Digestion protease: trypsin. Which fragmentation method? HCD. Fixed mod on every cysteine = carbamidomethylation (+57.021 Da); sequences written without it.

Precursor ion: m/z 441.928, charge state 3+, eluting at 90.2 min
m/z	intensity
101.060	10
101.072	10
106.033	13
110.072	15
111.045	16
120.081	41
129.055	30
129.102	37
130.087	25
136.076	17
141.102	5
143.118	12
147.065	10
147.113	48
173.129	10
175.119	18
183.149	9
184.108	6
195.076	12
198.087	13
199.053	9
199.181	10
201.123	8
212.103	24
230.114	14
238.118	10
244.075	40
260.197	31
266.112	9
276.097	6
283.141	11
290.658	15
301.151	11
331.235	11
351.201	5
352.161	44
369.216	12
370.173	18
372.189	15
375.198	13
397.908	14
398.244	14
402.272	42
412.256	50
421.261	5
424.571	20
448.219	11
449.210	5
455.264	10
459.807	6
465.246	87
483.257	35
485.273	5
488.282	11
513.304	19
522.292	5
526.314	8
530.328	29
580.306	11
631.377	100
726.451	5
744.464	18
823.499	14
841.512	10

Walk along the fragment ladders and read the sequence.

The precursor, m/z 441.928 with charge state 3+, has neutral mass 1322.762 Da.

In the y series, reading runs from the C-terminus and begins at water plus a proton (19.018):
y1 147.113: +128.095 = K
y2 260.197: +113.084 = L/I
y3 331.235: +71.038 = A
y4 402.272: +71.037 = A
y5 530.328: +128.056 = Q
y6 631.377: +101.049 = T
y7 744.464: +113.087 = L/I
y8 841.512: +97.048 = P
Subtracting the last y ion from MH+: 482.26 = a gap that this step does not resolve

For the b series, read from the N-terminus and start from a proton (1.007):
b2 212.103: +211.096 = possibly N + P (order not shown)
b3 283.141: +71.038 = A
b4 370.173: +87.032 = S
b5 483.257: +113.084 = L/I
b6 580.306: +97.049 = P

Sequence with mass gaps: [gap 211.096]ASLPLTQAALK. L is written for L/I.

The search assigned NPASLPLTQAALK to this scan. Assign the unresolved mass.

Gap 211.096 -> NP (211.096)
Calculated mass 1322.756 Da; observed 1322.762 Da.

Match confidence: 0.99
Annotation:
Q immonium	101.072
y1-H2O	129.102
y1-NH3	130.087
y1	147.113
int(SL-CO)	173.129
a2	184.108
b2-NH3	195.076
int(SL)	201.123
b2	212.103
int(TQ)	230.114
y2	260.197
b3-NH3	266.112
b3	283.141
int(TQA)	301.151
y3	331.235
b4-H2O	352.161
int(PASL)	369.216
b4	370.173
int(TQAA)	372.189
y4	402.272
y8-H2O++	412.256
y8++	421.261
a5	455.264
b5-H2O	465.246
b5	483.257
y5-NH3	513.304
y5	530.328
b6	580.306
y6	631.377
y7-H2O	726.451
y7	744.464
y8-H2O	823.499
y8	841.512